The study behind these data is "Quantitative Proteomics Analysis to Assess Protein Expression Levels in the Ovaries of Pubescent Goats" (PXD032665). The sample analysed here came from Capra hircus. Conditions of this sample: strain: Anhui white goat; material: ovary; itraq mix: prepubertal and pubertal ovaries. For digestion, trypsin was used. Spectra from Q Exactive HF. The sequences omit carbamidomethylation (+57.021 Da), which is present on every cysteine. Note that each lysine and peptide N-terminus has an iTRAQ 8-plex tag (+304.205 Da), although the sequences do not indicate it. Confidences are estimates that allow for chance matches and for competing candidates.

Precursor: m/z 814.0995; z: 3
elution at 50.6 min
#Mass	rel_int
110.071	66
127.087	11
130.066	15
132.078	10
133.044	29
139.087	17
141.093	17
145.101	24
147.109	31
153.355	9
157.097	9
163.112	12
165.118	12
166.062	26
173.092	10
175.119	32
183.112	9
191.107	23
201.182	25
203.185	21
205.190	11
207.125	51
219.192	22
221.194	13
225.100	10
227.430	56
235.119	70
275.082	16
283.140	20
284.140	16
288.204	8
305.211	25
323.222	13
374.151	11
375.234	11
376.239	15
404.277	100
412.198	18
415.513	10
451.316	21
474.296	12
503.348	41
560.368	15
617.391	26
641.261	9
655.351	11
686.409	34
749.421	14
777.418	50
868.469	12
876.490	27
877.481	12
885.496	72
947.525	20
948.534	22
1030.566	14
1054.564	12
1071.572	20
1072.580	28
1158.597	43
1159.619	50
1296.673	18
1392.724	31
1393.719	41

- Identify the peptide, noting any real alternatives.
  * VVGGCVATPHSWPWQVSLR | 0.99

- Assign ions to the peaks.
  175.12: y1 | 288.20: y2 | 375.23: y3 | 474.30: y4 | 885.50: y7 | 1071.57: y8 | 1158.60: y9 | 1392.72: y11 | 404.28: b1 | 503.35: b2 | 560.37: b3 | 617.39: b4 | 777.42: b5 | 876.49: b6 | 947.53: b7 | 868.47: y7-17 | 1054.56: y8-17 | 1030.57: b8-18 | 749.42: a5 | 275.08: internal-GGC | 374.15: internal-VGGC | 412.20: internal-PWQ | 110.07: Imm-H | 133.04: Imm-C(cam) | 305.21: whole tag | 948.53: b7 iso1 | 1393.72: y11 iso1